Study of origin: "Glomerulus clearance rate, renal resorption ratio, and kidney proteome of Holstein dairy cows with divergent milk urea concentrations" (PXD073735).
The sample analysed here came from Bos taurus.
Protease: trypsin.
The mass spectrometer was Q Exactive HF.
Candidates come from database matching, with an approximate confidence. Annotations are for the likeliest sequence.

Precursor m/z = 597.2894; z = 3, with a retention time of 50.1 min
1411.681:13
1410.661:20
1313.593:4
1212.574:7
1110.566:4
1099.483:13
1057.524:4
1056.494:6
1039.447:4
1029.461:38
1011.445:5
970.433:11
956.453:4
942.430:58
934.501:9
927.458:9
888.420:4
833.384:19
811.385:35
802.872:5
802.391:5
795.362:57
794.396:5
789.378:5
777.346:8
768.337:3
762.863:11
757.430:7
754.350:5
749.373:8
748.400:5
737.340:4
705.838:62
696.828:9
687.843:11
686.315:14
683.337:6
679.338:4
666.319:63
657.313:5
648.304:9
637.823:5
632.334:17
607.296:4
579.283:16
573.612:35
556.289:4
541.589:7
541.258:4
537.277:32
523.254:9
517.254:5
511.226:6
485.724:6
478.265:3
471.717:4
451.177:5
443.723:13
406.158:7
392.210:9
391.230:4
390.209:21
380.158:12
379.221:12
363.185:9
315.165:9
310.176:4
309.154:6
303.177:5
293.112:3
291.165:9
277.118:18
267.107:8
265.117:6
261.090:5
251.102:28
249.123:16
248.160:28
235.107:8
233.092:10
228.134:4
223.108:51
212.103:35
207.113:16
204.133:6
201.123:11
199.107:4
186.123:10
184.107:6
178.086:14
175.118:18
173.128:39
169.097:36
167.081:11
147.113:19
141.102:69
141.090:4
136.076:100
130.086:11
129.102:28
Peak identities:
147.113 y1
204.133 y2
291.165 y3
392.210 y4
523.254 y5
686.315 y6
833.384 y7
970.433 y8
485.724 y8++
1099.483 y9
1212.574 y10
657.313 y11++
1410.661 y12
705.838 y12++
762.863 y13++
811.385 y14++
541.258 y14+++
573.612 y15+++
169.097 b2
129.102 y1-H2O
130.086 y1-NH3
186.123 y2-H2O
648.304 y11-H2O++
696.828 y12-H2O++
754.350 y13-NH3++
802.391 y14-H2O++
802.872 y14-NH3++
141.102 a2
309.154 internal-PPN
136.076 immonium Y
541.589 y14+++ isotope
First choice: APPNPTLEHFYMTSGK
Reliability: 99%
Modifications: none | Chemical formula: C81H120N20O24S | Theoretical neutral mass: 1788.8505 Da | Share of listed intensity explained: 40% | From protein: Ceramide synthase 2 (CERS2, Q3ZBF8) | Neutral mass: 1788.846 Da
Apparently also in the isolation window: YSFEEFSQR [z=2] - y1 175.118, b2 251.102, y2 303.177, y3 390.209, y4 537.277, y5 666.319, y6 795.362, y7 942.430, y8 1029.461